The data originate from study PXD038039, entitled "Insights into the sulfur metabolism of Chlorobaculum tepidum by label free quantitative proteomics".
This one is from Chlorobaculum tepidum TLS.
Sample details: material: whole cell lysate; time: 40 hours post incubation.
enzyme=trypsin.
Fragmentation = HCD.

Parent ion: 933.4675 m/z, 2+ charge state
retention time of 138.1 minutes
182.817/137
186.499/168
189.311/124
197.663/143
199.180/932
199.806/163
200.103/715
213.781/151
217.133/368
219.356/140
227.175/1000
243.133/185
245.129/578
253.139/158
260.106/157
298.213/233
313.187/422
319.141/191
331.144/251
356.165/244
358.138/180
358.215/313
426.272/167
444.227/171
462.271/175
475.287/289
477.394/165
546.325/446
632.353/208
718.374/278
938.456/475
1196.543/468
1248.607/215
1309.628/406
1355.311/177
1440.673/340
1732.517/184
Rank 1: LLAQMIEEGYGDANTIK
Match confidence: 99%
Mods: none
Molecular formula: C81H132N20O28S
Error: -1.9 ppm
Cleavages seen: 9 of 16
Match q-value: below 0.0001
From protein: Aconitate hydratase B (acn, Q8KEY9)
Location: 617-633
Taxon: Chlorobaculum tepidum
Observed mass: 1864.920 Da
Order not fixed by the main ion series: G9-Y10, G11-D12, N14-K17
Fragment assignments: 475.287: y4, 546.325: y5, 718.374: y7, 938.456: y9, 1196.543: y11, 1309.628: y12, 1440.673: y13, 227.175: b2, 298.213: b3, 426.272: b4, 199.180: a2, 200.103: internal-AQ, 243.133: internal-IE, 260.106: internal-QM, 313.187: internal-LAQ, 331.144: internal-AQM, 358.138: internal-GDAN, 444.227: internal-LAQM